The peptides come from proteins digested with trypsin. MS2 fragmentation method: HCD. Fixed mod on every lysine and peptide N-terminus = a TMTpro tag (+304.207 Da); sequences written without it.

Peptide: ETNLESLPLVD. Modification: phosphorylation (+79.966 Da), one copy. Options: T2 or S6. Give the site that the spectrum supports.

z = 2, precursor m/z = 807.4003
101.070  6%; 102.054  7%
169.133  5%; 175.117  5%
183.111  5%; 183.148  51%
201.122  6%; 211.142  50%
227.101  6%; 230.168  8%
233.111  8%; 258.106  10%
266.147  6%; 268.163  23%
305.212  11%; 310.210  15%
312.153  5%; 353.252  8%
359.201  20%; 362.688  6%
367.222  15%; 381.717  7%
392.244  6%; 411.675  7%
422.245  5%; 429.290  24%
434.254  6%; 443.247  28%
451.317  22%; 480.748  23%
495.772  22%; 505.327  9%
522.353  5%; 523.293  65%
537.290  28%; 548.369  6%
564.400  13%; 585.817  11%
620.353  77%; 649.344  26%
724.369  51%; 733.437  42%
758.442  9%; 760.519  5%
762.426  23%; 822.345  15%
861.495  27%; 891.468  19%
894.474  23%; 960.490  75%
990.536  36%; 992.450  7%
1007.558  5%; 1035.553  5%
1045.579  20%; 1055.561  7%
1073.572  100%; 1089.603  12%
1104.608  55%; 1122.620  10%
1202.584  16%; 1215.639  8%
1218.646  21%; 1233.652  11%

With the modification at S6, the peptide reads ETNLES(+79.97)LPLVD. b3 at 649.344, b4 at 762.426 and b5 at 891.468 can be matched with the modification on S6, but not with it on T2.

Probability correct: 99%
What each peak is: 1073.572 is b7-H3PO4 | 960.490 is b6-H3PO4 | 443.247 is y4 | 649.344 is b3 | 762.426 is b4 | 891.468 is b5 | 310.210 is internal PLV | 305.212 is whole tag | 233.111 is y2 | 102.054 is imm E | 434.254 is b1